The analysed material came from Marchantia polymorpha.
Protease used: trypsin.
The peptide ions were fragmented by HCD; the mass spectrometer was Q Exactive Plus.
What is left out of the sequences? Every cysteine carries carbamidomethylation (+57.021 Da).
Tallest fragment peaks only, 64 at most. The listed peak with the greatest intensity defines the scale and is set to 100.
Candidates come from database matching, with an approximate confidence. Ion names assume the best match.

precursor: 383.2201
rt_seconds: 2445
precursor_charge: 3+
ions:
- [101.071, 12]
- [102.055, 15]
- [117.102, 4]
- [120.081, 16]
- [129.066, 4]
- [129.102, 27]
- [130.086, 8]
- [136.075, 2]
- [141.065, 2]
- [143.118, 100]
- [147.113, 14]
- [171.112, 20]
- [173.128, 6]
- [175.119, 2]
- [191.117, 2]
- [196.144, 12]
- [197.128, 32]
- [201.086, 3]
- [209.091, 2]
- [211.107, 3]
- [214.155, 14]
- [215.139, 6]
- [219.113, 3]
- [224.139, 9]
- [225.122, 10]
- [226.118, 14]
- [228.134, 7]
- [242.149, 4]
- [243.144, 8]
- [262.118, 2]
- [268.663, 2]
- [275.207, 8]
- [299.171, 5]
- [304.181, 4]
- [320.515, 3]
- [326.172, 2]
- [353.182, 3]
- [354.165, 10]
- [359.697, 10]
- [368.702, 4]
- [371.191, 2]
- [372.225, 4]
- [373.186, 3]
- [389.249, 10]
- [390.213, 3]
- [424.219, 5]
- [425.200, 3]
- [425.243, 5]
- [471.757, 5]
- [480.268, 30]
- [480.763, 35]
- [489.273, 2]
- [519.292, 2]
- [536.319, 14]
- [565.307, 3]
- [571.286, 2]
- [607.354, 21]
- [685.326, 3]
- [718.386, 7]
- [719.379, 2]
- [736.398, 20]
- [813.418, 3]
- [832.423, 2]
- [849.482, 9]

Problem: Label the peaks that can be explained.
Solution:
y1 +K: 147.113
y2 +K: 275.207
y3 +N: 389.249
y4 +F: 536.319
y4++: 268.663
y5 +A: 607.354
y5++: 304.181
y6 +E: 736.398
y6++: 368.702
y7 +L: 849.482
y7++: 425.243
y8++ +Q: 489.273
b2 +AV: 171.112
b3 +Q: 299.171
y1-H2O: 129.102
y1-NH3: 130.086
y3-NH3: 372.225
y4-NH3: 519.292
y6-H2O: 718.386
y6-H2O++: 359.697
y8-H2O++: 480.268
y8-NH3++: 480.763
a2: 143.118
internal AF-CO: 191.117
internal EA: 201.086
internal QL-CO: 214.155
internal AF: 219.113
internal VQ: 228.134
internal QL: 242.149
internal NK: 243.144
internal FN: 262.118
internal QLE-H2O: 353.182
internal QLE: 371.191
internal FNK: 390.213
imm(Q): 101.071
imm(E): 102.055
imm(F): 120.081

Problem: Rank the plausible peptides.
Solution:
1. AVQLEAFNKK (confident, 99%)

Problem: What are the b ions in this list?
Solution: b2 and b3.